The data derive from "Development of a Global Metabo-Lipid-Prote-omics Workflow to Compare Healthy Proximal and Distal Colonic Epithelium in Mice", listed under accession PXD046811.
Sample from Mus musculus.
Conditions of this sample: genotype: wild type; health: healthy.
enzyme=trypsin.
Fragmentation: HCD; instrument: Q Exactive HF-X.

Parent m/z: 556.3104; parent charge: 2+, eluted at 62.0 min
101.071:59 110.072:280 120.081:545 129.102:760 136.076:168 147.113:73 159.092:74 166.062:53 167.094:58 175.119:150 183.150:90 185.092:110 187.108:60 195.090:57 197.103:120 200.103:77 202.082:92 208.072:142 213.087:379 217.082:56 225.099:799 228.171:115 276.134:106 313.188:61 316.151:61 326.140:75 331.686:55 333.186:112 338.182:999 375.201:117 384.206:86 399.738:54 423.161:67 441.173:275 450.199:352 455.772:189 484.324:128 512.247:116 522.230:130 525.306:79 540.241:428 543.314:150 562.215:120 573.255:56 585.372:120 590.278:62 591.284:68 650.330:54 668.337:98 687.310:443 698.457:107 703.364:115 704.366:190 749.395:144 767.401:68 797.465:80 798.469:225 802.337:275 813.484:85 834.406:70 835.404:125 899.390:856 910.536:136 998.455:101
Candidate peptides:
1. SNPDITPVLR [0.90]
Modified residues: none | Molecular formula: C48H82N14O16 | Precursor error: +2.6 ppm | Share of listed intensity explained: 9% | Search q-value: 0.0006 | Species: Mus musculus | Stretches of unproven order: S1-N2, P7-L9
Peaks accounted for: 455.772 = y8 2+, 175.119 = y1, 910.536 = y8, 484.324 = y4, 585.372 = y5, 698.457 = y6, 202.082 = b2, 813.484 = y7